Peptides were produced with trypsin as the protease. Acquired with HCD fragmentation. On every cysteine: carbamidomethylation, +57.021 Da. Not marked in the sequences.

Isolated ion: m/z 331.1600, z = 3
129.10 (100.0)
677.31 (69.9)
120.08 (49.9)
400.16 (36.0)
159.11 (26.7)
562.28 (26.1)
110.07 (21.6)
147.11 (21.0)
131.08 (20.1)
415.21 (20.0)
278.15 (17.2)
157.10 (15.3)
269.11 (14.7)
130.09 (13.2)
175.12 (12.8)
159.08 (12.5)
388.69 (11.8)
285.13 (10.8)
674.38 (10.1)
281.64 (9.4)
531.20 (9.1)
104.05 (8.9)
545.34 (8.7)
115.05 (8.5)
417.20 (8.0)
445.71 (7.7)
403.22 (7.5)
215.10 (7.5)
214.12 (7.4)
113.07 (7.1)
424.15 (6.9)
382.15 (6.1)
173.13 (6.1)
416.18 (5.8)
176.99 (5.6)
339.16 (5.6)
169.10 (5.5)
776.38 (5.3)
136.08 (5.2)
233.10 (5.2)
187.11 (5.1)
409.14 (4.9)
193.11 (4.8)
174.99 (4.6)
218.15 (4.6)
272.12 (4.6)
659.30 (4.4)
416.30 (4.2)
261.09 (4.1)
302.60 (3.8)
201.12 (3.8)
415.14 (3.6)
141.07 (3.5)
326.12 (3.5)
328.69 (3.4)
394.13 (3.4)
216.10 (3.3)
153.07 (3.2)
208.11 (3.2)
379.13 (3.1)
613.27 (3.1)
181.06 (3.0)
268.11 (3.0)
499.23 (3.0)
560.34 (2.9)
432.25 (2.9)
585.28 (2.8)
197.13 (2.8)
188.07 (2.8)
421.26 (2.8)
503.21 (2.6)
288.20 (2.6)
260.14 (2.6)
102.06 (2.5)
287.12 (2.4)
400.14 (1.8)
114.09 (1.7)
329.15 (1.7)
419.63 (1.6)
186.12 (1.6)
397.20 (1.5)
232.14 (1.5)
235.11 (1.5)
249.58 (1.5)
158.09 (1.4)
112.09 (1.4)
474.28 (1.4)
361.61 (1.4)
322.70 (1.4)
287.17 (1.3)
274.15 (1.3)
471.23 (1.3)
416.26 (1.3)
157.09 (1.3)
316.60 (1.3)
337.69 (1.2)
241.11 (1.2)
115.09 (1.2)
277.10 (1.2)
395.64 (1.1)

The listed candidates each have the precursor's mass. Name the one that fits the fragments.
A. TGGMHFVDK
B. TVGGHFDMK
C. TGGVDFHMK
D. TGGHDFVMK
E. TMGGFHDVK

Answer: C
A count of matched b and y ions gives 7 for A, 6 for B, 14 for C, 8 for D and 3 for E.

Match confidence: 99%
Peak assignments: 147.11 -> y_1, 278.15 -> y_2, 415.21 -> y_3, 208.11 -> y_3 2+, 562.28 -> y_4, 281.64 -> y_4 2+, 677.31 -> y_5, 339.16 -> y_5 2+, 776.38 -> y_6, 388.69 -> y_6 2+, 417.20 -> y_7 2+, 445.71 -> y_8 2+, 159.08 -> b_2, 216.10 -> b_3, 129.10 -> y_1-H2O, 130.09 -> y_1-NH3, 260.14 -> y_2-H2O, 397.20 -> y_3-H2O, 659.30 -> y_5-H2O, 141.07 -> b_2-H2O, 131.08 -> a_2, 115.05 -> GG internal, 157.10 -> GV internal, 187.11 -> VD-CO internal, 214.12 -> GGV internal, 215.10 -> VD internal, 241.11 -> HM-CO internal, 269.11 -> HM internal, 272.12 -> GVD internal, 285.13 -> FH internal, 329.15 -> GGVD internal, 400.16 -> DFH internal, 416.18 -> FHM internal, 499.23 -> VDFH internal, 531.20 -> DFHM internal, 104.05 -> immonium M, 110.07 -> immonium H, 120.08 -> immonium F